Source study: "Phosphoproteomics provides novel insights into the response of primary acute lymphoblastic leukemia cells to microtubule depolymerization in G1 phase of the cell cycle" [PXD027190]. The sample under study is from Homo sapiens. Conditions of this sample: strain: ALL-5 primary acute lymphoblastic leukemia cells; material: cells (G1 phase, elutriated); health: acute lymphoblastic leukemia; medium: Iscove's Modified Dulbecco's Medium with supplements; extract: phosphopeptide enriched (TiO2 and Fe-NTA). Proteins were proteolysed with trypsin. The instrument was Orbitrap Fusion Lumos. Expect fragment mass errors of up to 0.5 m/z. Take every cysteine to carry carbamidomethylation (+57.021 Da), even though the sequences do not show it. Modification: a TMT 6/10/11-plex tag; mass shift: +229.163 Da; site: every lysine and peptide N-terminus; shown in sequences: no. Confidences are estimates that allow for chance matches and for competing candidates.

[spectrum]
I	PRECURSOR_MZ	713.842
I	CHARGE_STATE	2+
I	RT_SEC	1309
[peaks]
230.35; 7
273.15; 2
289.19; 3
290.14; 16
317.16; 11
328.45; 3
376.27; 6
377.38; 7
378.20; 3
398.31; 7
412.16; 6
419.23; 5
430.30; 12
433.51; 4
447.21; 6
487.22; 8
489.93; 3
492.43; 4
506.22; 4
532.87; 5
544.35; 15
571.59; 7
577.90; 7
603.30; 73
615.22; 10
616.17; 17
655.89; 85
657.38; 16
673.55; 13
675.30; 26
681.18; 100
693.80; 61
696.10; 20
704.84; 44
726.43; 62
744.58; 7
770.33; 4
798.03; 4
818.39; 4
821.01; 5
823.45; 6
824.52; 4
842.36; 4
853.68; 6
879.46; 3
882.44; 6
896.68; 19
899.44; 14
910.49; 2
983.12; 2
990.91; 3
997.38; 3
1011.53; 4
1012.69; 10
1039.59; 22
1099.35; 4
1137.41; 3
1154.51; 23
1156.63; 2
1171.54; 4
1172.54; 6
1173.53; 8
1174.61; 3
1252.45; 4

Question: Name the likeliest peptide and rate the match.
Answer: SLGGIS[Phospho]PSEDR
Probability: 0.99

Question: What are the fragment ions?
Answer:
y2-NH3: 273.15
a1: 289.19
y2: 290.14
b1: 317.16
y3: 419.23
b2: 430.30
b3: 487.22
y4: 506.22
b4: 544.35
y5: 603.30
b5: 657.38
parent-H2O++: 704.84
b6-H3PO4: 726.43
y6: 770.33
b7-H3PO4: 823.45
y8-H3PO4: 842.36
y9-H3PO4: 899.44
b8-H3PO4: 910.49
y9: 997.38
b9-H3PO4: 1039.59
b9: 1137.41
b10-H3PO4: 1154.51
b10: 1252.45

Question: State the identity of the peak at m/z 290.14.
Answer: The annotation at m/z 290.14 is y2, which stands for the last 2 residues (DR), charge 1+.